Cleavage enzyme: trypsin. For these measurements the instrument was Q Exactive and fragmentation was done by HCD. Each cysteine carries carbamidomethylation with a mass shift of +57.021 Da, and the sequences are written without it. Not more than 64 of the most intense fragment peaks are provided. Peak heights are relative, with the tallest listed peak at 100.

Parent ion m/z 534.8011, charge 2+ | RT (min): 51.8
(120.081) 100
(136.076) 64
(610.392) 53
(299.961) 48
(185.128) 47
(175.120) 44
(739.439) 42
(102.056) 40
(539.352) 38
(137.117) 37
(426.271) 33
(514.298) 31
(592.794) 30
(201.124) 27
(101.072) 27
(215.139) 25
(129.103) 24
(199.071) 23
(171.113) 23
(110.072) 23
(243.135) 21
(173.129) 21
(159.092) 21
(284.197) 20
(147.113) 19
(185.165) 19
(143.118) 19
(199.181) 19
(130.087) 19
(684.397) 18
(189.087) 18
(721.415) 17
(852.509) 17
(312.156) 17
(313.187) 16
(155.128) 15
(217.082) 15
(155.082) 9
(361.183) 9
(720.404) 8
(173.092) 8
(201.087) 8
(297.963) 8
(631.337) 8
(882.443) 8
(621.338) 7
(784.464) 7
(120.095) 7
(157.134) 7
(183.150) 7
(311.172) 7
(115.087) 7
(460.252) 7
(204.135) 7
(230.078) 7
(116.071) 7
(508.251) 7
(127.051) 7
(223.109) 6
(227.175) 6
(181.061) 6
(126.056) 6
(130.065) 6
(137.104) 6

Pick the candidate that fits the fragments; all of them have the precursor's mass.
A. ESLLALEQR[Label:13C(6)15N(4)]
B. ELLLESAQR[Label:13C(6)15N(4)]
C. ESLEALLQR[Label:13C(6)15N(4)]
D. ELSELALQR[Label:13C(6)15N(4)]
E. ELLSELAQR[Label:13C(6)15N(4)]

Answer: C

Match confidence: confident
Marked peaks: y1 (185.128); y2 (313.187); y3 (426.271); y4 (539.352); y5 (610.392); y6 (739.439); y7 (852.509); b2 (217.082); y6-H2O (721.415); b2-H2O (199.071); b3-H2O (312.156); a1 (102.056); a2 (189.087); imm Q (101.072)